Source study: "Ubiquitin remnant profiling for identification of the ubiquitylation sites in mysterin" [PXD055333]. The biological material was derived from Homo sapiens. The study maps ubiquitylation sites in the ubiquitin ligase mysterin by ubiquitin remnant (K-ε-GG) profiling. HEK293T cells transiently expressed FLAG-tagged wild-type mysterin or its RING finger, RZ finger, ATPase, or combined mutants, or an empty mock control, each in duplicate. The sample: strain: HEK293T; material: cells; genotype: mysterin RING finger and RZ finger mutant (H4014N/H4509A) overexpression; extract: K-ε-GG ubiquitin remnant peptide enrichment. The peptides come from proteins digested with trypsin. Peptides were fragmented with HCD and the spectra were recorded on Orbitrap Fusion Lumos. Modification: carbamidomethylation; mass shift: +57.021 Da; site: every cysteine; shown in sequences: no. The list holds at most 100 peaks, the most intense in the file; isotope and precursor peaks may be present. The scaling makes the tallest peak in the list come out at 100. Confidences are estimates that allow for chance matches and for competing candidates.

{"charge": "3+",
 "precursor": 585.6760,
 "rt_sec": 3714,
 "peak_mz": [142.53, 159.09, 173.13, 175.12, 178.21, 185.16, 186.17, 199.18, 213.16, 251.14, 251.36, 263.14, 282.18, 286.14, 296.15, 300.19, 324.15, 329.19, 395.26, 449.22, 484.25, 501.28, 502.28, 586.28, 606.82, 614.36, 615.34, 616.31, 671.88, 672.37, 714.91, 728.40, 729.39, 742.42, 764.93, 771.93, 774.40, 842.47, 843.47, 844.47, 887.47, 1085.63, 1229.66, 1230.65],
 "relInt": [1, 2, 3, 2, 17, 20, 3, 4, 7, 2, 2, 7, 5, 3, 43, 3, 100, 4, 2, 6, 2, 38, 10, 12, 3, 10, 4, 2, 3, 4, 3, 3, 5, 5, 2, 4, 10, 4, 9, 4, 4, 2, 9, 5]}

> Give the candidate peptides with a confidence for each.
1. LVSLIGSK[+114.0429]TQIPTQR	99%

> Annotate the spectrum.
175.12: y_1, 185.16: a_2, 186.17: a_2 isotope, 213.16: b_2, 251.14: y_4++, 282.18: b_3-H2O, 300.19: b_3, 395.26: b_4-H2O, 484.25: y_4-NH3, 501.28: y_4, 502.28: y_4 isotope, 606.82: y_10-NH3++, 614.36: y_5, 615.34: y_10++, 671.88: y_11++, 672.37: y_11++ isotope, 742.42: y_6, 771.93: y_13++, 843.47: y_7, 844.47: y_7 isotope, 1229.66: y_10

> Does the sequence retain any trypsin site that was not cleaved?
Count: 0.

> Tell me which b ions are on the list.
b2 and b3.

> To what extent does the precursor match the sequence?
A theoretical m/z of 585.6756 puts the error at +0.6 ppm.

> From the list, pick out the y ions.
y1, y4, y5, y6, y7, y10, y11 and y13.